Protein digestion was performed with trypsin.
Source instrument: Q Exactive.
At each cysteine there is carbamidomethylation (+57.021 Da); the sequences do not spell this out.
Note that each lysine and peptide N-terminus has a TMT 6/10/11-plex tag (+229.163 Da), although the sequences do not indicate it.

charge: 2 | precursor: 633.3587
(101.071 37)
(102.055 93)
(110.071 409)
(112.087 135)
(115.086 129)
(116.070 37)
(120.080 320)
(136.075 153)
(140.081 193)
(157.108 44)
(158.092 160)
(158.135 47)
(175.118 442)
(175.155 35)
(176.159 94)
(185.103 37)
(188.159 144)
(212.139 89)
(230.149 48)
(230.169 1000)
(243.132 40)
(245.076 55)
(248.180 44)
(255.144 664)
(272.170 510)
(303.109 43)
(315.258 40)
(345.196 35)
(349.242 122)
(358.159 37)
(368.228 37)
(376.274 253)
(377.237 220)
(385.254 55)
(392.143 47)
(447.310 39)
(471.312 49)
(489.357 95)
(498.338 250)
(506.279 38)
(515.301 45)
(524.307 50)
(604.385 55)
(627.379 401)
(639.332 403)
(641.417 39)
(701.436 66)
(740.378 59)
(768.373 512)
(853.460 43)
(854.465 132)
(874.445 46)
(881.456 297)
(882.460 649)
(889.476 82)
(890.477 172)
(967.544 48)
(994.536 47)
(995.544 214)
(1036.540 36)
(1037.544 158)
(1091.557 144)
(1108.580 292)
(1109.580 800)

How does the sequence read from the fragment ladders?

For the precursor at m/z 633.3587 in charge state 2+, the neutral mass is 1264.703 Da.

With water plus a proton (19.018) as the starting point, the y ladder from the C-terminus reads:
y1 175.118: +156.100 = R
y2 272.170: +97.052 = P
y3 385.254: +113.084 = L/I
y4 498.338: +113.084 = L/I
y5 627.379: +129.041 = E
y7 889.476: +262.097 = a gap, perhaps D + F, or M + M
From the last y ion to the intact peptide (MH+): 376.23 = F with the terminal +229.16

b series read N-terminus first; origin at a proton (1.007):
b1 377.237: +376.230 = F with the terminal +229.16
b2 524.307: +147.070 = F
b3 639.332: +115.025 = D
b4 768.373: +129.041 = E
b5 881.456: +113.083 = L/I
b6 994.536: +113.080 = L/I
Last b ion to MH+ minus water: 253.16 = a gap, perhaps P + R

Record: peptide FFDELIPR, matched; mass 1264.702 Da, calculated. Note that the steps do not separate L from I.

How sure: 99%
Marked peaks:
- tag ion, 230.169
- y2-NH3, 255.144
- b4, 768.373
- y2, 272.170
- y1, 175.118
- b3, 639.332
- y5, 627.379
- immonium F, 120.080
- b5, 881.456
- y4, 498.338
- b1, 377.237
- y1-NH3, 158.092
- immonium R-NH3, 112.087
- a1, 349.242
- immonium E, 102.055
- y7, 889.476
- a4, 740.378
- y3, 385.254
- internal-DE, 245.076
- b2, 524.307
- b6, 994.536
- internal-FDE, 392.143
- y1-H2O, 157.108
- a5, 853.460
- internal-EL, 243.132
- y3-NH3, 368.228
- internal-DEL, 358.159